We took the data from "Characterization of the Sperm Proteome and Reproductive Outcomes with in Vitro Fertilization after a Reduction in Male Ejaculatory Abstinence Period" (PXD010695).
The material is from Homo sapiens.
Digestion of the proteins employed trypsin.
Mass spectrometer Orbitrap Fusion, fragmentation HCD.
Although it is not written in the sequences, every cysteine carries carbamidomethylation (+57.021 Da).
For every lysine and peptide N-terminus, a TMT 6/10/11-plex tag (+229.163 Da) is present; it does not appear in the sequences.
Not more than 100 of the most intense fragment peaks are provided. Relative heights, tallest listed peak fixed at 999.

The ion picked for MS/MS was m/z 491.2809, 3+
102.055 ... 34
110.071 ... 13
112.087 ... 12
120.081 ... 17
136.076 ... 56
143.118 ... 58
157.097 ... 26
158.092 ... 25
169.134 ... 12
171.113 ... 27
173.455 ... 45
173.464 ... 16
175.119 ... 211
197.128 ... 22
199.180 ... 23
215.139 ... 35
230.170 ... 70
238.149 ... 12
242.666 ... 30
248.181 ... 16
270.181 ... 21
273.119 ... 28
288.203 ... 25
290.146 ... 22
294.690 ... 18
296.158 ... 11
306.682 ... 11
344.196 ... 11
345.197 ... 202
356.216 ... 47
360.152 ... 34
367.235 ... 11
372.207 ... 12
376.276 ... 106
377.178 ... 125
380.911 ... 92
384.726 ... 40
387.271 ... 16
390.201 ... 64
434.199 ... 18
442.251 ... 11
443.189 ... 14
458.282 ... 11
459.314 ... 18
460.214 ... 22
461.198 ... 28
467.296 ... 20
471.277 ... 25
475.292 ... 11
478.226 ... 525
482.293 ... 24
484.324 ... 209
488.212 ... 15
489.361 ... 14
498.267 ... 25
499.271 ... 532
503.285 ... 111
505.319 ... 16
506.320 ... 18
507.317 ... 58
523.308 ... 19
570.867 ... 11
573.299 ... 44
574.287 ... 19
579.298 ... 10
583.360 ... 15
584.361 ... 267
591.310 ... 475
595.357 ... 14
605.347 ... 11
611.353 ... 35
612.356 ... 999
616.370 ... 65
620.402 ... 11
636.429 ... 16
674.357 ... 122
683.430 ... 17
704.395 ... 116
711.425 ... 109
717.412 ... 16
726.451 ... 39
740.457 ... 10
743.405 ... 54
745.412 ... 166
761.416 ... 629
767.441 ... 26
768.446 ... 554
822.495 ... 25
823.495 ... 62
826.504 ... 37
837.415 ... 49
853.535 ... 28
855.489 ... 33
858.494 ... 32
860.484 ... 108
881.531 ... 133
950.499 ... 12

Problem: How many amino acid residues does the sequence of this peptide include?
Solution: Number of residues: 12.

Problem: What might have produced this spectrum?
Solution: DPGIVGLLTSDR - 0.99

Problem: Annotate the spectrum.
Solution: 175.119 = y(1), 290.146 = y(2), 377.178 = y(3), 478.226 = y(4), 591.310 = y(5), 296.158 = y(5)(2+), 704.395 = y(6), 761.416 = y(7), 860.484 = y(8), 345.197 = b(1), 442.251 = b(2), 499.271 = b(3), 612.356 = b(4), 711.425 = b(5), 768.446 = b(6), 881.531 = b(7), 158.092 = y(1)-NH3, 273.119 = y(2)-NH3, 360.152 = y(3)-NH3, 460.214 = y(4)-H2O, 461.198 = y(4)-NH3, 573.299 = y(5)-H2O, 574.287 = y(5)-NH3, 743.405 = y(7)-H2O, 372.207 = y(7)-H2O(2+), 471.277 = a(3), 584.361 = a(4), 683.430 = a(5), 853.535 = a(7), 143.118 = internal-GI-CO, 157.097 = internal-VG, 171.113 = internal-GI, 197.128 = internal-LT-H2O, 215.139 = internal-LT, 270.181 = internal-GIV, 367.235 = internal-PGIV, 112.087 = imm. R-NH3, 230.170 = tag ion

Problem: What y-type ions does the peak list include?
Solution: y1, y2, y3, y4, y5, y6, y7 and y8.